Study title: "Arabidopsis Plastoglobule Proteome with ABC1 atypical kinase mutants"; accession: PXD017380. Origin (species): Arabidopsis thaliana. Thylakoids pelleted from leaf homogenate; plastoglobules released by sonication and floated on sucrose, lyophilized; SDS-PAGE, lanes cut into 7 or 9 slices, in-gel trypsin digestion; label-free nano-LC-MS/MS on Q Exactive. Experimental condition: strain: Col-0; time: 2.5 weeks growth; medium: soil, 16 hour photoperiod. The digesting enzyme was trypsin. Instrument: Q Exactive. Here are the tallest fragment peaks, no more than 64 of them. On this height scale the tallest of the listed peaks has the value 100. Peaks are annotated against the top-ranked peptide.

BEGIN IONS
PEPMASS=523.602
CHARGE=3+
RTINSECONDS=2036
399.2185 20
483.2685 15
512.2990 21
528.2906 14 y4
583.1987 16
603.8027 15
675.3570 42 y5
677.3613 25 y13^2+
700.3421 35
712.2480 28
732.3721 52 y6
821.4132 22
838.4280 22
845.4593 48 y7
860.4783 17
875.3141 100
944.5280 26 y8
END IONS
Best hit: TNSGGHAVIGFYFAK
Match confidence: 0.90
Alternative assignments: none
Modifications: none | Chemical formula: C73H105N19O20 | Bonds covered: 6 of 14 | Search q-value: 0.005 | Neutral mass: 1567.784 Da | Specificity: one end was not made by the enzyme | Residues whose order the peaks leave open: T1-N2, S3-A7, Y12-K15